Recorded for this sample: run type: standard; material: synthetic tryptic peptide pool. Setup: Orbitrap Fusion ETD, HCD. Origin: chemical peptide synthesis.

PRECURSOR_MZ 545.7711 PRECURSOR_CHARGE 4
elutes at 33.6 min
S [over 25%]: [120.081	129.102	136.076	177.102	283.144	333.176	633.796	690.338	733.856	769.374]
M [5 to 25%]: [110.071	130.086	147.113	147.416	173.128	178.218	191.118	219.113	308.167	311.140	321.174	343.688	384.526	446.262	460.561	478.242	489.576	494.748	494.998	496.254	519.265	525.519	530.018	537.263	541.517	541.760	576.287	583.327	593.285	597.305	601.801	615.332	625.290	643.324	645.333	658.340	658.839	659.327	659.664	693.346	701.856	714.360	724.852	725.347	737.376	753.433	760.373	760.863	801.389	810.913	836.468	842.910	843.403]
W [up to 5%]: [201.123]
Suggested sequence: GFKYFASLDNHM[Oxidation]GIHIGEK, 0.99
PTMs: oxidation on M12; Chemical formula: C99H146N26O28S; Theoretical neutral mass: 2179.0521 Da; Precursor mass error: +1.5 ppm; Observed mass: 2179.055 Da; Residues whose order the peaks leave open: G1-F2, K3-Y4, H11-M12, G13-I14, G17-E18
Peak assignments:
147.113,y1 +K
333.176,y3 +GE
446.262,y4 +I
583.327,y5 +H
753.433,y7 +GI
519.265,y9 2+ +HM[Oxidation]
576.287,y10 2+ +N
384.526,y10 3+
633.796,y11 2+ +D
690.338,y12 2+ +L
460.561,y12 3+
733.856,y13 2+ +S
489.576,y13 3+
769.374,y14 2+ +A
842.910,y15 2+ +F
659.327,y17 3+ +KY
494.748,y17 4+
496.254,b4
643.324,b5 +F
714.360,b6 +A
801.389,b7 +S
129.102,y1-H2O
130.086,y1-NH3
836.468,y8-CH4SO
601.801,y11-CH4SO 2+
658.340,y12-CH4SO 2+
701.856,y13-CH4SO 2+
724.852,y13-H2O 2+
725.347,y13-NH3 2+
737.376,y14-CH4SO 2+
760.373,y14-H2O 2+
760.863,y14-NH3 2+
810.913,y15-CH4SO 2+
478.242,b4-H2O
177.102,a2
615.332,a5
541.517,p-NH3 4+
173.128,internal SL-CO
191.118,internal FA-CO
201.123,internal SL
219.113,internal FA
283.144,internal YF-CO
308.167,internal GIH
311.140,internal YF
110.071,immonium H
120.081,immonium F
136.076,immonium Y
494.998,y17 4+ 13C
541.760,p-NH3 4+ 13C
658.839,y12-CH4SO 2+ 13C
659.664,y17 3+ 13C
843.403,y15 2+ 13C